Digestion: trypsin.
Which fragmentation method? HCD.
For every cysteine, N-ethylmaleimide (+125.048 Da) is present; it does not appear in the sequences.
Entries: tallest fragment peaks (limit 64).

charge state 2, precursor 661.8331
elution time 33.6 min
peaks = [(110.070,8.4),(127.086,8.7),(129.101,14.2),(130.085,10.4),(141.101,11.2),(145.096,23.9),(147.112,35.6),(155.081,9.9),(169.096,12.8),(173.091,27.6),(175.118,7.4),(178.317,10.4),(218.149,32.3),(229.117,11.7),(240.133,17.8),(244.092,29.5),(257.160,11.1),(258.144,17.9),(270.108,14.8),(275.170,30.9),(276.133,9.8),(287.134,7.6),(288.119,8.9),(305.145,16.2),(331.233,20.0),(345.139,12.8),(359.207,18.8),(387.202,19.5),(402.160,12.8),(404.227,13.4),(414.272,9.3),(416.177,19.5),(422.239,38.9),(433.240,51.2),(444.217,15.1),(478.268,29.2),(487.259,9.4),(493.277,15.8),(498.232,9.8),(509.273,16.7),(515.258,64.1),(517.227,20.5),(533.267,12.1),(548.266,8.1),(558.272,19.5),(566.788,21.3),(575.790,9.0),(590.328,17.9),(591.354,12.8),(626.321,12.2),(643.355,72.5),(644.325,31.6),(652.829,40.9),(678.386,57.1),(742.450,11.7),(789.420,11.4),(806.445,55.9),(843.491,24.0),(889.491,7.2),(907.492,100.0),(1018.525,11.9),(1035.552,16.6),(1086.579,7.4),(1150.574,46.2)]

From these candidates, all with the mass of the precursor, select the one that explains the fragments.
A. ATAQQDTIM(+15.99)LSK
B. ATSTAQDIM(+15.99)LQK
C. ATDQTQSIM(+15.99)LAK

Candidate C: ATDQTQSIM(+15.99)LAK. b and y ions matched in the spectrum: 5 for A, 6 for B and 16 for C.

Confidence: near certain, 99%
Assignments: y1-H2O (129.101); y1-NH3 (130.085); a2 (145.096); y1 (147.112); b2-H2O (155.081); b2 (173.091); y2 (218.149); int(DQ) (244.092); b3-H2O (270.108); b3 (288.119); y3 (331.233); int(TDQ) (345.139); y4-CH4SO (414.272); b4 (416.177); y4 (478.268); y9-H2O^2 (509.273); b5 (517.227); y10-H2O^2 (566.788); y10^2 (575.790); y5 (591.354); y11^2 (626.321); prec-H2O^2 (652.829); y6 (678.386); y7-CH4SO (742.450); y7-NH3 (789.420); y7 (806.445); y8-CH4SO (843.491); y8-H2O (889.491); y8 (907.492); y9-NH3 (1018.525); y9 (1035.552); y10-CH4SO (1086.579); y10 (1150.574)